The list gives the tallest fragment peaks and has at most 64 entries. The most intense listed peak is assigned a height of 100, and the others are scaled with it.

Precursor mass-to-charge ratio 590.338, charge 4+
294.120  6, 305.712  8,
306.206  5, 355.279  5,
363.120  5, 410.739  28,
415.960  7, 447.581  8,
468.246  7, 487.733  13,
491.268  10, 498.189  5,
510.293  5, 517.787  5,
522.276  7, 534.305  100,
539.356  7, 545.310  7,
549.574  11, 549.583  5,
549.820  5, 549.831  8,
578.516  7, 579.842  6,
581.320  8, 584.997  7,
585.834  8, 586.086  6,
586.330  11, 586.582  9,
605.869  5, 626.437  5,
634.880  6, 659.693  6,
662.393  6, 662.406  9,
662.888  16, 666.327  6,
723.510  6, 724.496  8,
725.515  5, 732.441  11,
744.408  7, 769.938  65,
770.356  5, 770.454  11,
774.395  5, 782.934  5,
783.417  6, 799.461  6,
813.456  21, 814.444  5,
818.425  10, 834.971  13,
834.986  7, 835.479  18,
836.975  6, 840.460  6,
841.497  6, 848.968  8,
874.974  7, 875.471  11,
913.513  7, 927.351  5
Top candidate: LRLVQLAGTRESVDSAKPRVY
ID confidence: probable, 90%
Lower-ranked matches: none
Chemical formula: C103H176N32O31
Intensity explained: 49%
Backbone bonds with an ion: 9 of 20
Protein: Vasopressin-neurophysin 2-copeptin (Avp, P35455)
Observed mass: 2357.323 Da
Order not fixed by the main ion series: L1-Q5, G8-S12, P18-Y21
Ions assigned:
a3: 355.279
y7^2+: 410.739
y8^2+: 468.246
y9^2+: 517.787
y14^3+: 522.276
y4: 534.305
precursor-H2O^4+: 585.834
precursor-NH3^4+: 586.086
y5: 662.393
b12^2+: 662.888
b14^2+: 769.938
y14-NH3^2+: 774.395
b15^2+: 813.456
y15^2+: 818.425
b16-NH3^2+: 840.460
b16^2+: 848.968
y16^2+: 874.974
y16^2+ M+1: 875.471

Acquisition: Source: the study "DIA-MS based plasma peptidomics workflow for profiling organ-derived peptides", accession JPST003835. Origin (species): Mus musculus. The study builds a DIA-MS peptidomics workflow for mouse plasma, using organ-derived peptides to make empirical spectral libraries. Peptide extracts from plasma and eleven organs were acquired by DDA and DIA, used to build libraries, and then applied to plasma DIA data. Conditions of this sample: material: plasma; extract: endogenous peptide extract. The workflow contained no protease digestion step. Data acquired on timsTOF HT.